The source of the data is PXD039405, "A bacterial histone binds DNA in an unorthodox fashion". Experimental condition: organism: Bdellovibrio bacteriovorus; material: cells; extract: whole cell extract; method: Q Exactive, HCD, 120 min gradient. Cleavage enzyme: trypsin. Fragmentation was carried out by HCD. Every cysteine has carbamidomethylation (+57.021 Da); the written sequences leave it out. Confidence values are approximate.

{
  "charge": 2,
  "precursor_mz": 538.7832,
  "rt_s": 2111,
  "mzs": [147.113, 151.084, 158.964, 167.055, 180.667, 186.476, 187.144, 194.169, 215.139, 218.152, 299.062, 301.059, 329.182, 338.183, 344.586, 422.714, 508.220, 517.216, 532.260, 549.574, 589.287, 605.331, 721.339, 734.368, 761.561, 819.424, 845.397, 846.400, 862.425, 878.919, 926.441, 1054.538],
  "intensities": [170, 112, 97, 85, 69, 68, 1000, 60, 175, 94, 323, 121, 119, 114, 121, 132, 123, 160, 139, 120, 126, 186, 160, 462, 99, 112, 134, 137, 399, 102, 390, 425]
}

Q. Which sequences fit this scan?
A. TLQETSAQAK
How sure: 99%
Alternative assignments: none in contention

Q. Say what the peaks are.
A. 147.113 [y(1)], 187.144 [a(2)], 215.139 [b(2)], 218.152 [y(2)], 329.182 [y(3)-NH3], 422.714 [y(8)-H2O(2+)], 605.331 [y(6)], 734.368 [y(7)], 845.397 [y(8)-NH3], 846.400 [y(8)-NH3 iso1], 862.425 [y(8)]